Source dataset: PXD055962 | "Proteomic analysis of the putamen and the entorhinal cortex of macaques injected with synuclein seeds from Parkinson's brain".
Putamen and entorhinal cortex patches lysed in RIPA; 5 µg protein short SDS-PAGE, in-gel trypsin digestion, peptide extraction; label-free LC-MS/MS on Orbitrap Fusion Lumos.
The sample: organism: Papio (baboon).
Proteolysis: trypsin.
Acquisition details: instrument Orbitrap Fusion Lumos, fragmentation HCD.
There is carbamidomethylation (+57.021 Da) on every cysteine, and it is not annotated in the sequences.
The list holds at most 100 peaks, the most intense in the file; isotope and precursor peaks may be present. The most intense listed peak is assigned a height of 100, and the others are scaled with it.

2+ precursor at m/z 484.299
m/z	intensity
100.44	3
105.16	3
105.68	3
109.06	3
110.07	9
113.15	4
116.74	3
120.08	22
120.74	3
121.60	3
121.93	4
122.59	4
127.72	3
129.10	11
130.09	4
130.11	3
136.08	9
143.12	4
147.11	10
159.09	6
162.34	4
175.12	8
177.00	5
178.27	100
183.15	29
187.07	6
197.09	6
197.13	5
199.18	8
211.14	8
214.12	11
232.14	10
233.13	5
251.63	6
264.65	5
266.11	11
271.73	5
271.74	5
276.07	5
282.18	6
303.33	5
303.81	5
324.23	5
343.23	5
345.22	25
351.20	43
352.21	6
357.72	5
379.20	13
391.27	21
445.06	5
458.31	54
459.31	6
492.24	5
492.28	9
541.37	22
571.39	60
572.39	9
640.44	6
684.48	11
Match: EGPILILGR
P(correct): 99%
Monoisotopic mass: 966.5862 Da
Bonds covered: 7 of 8
Protein match: Peptidylglycine alpha-amidating monooxygenase (PAM, A0A096N581)
Observed mass: 966.583 Da
Stretches of unproven order: E1-G2
Explained peaks:
175.12 → y1
187.07 → b2
232.14 → y2
266.11 → b3-H2O
324.23 → int PIL
345.22 → y3
379.20 → b4-H2O
391.27 → y7^2+
458.31 → y4
459.31 → y4 iso1
492.28 → b5-H2O
571.39 → y5
572.39 → y5 iso1
684.48 → y6